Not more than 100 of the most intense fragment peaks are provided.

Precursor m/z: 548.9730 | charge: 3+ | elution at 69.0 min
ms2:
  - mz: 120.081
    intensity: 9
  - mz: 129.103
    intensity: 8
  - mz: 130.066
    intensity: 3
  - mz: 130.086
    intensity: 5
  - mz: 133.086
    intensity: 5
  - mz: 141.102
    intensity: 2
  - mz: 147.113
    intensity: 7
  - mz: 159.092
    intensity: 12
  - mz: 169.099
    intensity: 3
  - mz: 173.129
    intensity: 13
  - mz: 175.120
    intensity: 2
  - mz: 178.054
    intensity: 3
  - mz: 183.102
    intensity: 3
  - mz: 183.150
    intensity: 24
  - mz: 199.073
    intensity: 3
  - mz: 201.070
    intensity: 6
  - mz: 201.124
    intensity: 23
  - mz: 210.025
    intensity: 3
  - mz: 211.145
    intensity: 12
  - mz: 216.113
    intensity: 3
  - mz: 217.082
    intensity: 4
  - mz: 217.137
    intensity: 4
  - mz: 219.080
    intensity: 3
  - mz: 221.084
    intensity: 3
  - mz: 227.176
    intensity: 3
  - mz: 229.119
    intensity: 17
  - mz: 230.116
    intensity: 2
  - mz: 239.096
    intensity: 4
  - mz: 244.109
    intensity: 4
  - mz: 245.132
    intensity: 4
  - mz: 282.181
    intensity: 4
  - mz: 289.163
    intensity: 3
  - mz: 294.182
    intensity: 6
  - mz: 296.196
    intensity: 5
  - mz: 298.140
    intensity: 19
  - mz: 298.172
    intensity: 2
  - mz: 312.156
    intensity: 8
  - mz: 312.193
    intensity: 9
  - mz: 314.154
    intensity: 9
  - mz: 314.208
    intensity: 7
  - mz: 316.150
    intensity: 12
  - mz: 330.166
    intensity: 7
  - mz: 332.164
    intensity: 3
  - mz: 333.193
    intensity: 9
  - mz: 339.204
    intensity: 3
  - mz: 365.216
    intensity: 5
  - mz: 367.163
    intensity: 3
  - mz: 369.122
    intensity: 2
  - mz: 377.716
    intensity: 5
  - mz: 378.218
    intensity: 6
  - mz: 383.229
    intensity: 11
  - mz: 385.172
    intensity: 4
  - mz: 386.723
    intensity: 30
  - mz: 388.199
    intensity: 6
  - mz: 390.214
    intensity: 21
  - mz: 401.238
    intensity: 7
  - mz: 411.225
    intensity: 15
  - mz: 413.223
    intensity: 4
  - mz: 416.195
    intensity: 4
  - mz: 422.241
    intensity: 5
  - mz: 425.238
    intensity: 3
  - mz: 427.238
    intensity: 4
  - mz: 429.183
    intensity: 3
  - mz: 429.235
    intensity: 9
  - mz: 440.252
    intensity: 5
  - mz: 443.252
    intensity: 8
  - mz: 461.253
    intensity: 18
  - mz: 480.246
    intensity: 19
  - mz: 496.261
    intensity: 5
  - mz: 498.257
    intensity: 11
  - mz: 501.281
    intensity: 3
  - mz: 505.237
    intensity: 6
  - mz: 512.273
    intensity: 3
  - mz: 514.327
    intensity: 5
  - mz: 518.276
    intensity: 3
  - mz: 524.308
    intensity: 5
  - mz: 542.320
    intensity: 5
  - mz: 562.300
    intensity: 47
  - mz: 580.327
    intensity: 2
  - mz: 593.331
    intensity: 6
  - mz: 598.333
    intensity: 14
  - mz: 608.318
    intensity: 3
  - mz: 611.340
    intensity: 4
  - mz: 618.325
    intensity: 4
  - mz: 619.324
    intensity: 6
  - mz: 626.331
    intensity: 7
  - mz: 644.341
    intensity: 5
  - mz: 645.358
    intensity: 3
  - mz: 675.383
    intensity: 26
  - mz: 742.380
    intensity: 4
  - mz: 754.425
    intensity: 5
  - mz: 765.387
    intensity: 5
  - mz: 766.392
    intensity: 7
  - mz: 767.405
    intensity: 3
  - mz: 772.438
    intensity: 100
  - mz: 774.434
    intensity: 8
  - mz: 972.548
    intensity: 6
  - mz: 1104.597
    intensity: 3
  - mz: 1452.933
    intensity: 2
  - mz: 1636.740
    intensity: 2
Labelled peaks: {"y(1)-H2O": 129.103, "y(1)-NH3": 130.086, "y(1)": 147.113, "imm. W": 159.092, "int(LP-CO)": 183.150, "int(ES-H2O)": 199.073, "int(MS-H2O)": 201.070, "a(2)": 201.124, "int(LP)": 211.145, "int(GW-CO)": 216.113, "int(ES)": 217.082, "int(LM-CO)": 217.137, "int(MS)": 219.080, "int(IL)": 227.176, "b(2)": 229.119, "int(TAG)": 230.116, "int(GW)": 244.109, "int(LM)": 245.132, "int(PLT-H2O)": 294.182, "int(SIL-H2O)": 296.196, "b(3)-H2O": 298.140, "int(ESI-H2O)": 312.156, "int(PLT)": 312.193, "int(LMS-H2O)": 314.154, "int(SIL)": 314.208, "b(3)": 316.150, "int(ESI)": 330.166, "int(LMS)": 332.164, "y(2)": 333.193, "y(7)-H2O^2+": 377.716, "int(PLTA)": 383.229, "y(7)^2+": 386.723, "y(3)": 390.214, "a(4)": 401.238, "b(4)-H2O": 411.225, "int(TAGW)": 416.195, "b(4)": 429.235, "int(PLTAG)": 440.252, "int(ESIL)": 443.252, "y(4)": 461.253, "a(5)": 514.327, "b(5)-H2O": 524.308, "b(5)": 542.320, "y(5)": 562.300, "int(PLTAGW)": 626.331, "y(6)": 675.383, "b(7)-H2O": 742.380, "y(7)-H2O": 754.425, "y(7)": 772.438, "y(9)": 972.548}
Putative peptide: VESILMSLPLTAGWK (0.99)
Mods: none; Formula: C76H125N17O21S; Monoisotopic mass: 1643.8957 Da; Explained intensity: 71%; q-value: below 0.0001; Neutral mass: 1643.897 Da

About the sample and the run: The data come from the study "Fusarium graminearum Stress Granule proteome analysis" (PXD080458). Sample organism: Fusarium graminearum. The study characterises heat shock-induced stress granule-like structures in the wheat pathogen Fusarium graminearum, using purification followed by RNA-seq and proteomics. Proteins in the stress granule-enriched fraction were compared with whole-cell lysate under heat shock to find putative stress granule components, such as the mRNA export factor FgYra1. Experimental condition: extract: stress granule-enriched fraction. The proteins were cleaved with trypsin. Spectrometer: Q Exactive.